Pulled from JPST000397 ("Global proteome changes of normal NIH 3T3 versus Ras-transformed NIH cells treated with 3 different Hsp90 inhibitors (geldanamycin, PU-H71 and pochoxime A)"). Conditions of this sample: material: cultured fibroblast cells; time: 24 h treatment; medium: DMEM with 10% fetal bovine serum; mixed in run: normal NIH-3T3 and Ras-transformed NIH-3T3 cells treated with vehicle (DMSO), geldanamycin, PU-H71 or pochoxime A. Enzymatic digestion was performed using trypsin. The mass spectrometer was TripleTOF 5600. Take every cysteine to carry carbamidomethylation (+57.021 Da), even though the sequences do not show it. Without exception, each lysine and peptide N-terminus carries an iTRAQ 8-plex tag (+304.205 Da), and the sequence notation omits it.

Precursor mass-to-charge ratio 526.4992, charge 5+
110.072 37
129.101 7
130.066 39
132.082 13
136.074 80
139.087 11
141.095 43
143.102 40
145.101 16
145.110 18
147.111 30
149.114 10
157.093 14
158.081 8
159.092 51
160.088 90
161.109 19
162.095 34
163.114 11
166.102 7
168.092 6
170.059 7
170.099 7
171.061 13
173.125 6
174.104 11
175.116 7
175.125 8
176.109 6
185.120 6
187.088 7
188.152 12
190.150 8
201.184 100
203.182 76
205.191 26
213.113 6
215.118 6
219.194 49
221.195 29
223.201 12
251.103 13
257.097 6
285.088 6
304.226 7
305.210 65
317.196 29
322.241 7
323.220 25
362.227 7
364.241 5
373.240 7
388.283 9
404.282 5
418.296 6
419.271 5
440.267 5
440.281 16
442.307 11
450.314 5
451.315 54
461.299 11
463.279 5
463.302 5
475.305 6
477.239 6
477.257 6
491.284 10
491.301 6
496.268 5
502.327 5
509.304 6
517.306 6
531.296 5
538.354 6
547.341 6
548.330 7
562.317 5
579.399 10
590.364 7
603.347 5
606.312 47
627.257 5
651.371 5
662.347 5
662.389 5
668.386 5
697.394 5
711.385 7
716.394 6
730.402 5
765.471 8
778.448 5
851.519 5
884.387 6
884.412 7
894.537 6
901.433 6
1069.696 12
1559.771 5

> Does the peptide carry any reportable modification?
No reportable modification.

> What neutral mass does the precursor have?
2627.460 Da, calculated as (m/z − 1.00728) × 5.

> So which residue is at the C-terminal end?
Lysine (K).

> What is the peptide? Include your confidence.
- WDYDKNEWKK	99%

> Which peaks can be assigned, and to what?
136.074 (immonium Y) | 159.092 (immonium W) | 305.210 (whole tag) | 442.307 (y(2)++) | 451.315 (y(1)+) | 463.302 (a(1)+) | 491.284 (b(1)+) | 606.312 (b(2)+) | 884.412 (b(4)+) | 1069.696 (y(3)+) | 1559.771 (b(7)+)

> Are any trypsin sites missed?
2, on the C-terminal side of K5 and K9.

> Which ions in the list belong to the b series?
b1, b2, b4 and b7.

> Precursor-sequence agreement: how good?
The mass error is -7.1 ppm, as the calculated m/z is 526.5029.

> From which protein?
Cytochrome c oxidase subunit 4 isoform 1, mitochondrial (Cox4i1, P19783), residues 160 to 169.